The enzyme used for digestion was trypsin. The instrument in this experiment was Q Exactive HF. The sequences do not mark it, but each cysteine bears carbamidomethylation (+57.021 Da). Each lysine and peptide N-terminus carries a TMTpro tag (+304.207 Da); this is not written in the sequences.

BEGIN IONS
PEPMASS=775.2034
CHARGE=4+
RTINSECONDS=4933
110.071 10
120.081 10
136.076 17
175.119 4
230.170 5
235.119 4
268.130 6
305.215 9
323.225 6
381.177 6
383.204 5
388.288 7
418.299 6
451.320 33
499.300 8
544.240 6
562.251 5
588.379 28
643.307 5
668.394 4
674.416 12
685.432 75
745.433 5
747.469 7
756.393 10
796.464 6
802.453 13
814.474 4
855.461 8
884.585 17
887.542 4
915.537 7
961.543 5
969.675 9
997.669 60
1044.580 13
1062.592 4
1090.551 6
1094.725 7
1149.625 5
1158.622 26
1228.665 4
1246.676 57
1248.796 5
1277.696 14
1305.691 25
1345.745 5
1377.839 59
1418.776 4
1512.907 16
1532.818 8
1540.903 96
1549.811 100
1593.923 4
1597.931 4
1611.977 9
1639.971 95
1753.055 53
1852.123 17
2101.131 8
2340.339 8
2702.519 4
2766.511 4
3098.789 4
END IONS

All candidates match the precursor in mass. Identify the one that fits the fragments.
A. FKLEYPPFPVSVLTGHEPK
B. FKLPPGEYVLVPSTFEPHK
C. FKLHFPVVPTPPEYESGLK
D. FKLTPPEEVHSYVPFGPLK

B fits best. Matches (b and y ions) = 5 for A, 19 for B, 4 for C and 4 for D.

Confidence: very strong
Peak annotations: 451.320 y1; 588.379 y2; 685.432 y3; 814.474 y4; 961.543 y5; 1062.592 y6; 1149.625 y7; 1246.676 y8; 1345.745 y9; 2101.131 y16; 884.585 b2; 997.669 b3; 1094.725 b4; 1248.796 b6; 1377.839 b7; 1540.903 b8; 1639.971 b9; 1753.055 b10; 1852.123 b11; 796.464 y4-H2O; 1044.580 y6-H2O; 1228.665 y8-H2O; 969.675 a3; 1512.907 a8; 1611.977 a9; 235.119 int PH; 381.177 int PPGE; 544.240 int PPGEY; 562.251 int PSTFE; 643.307 int PPGEYV; 110.071 imm H; 120.081 imm F; 136.076 imm Y; 305.215 whole tag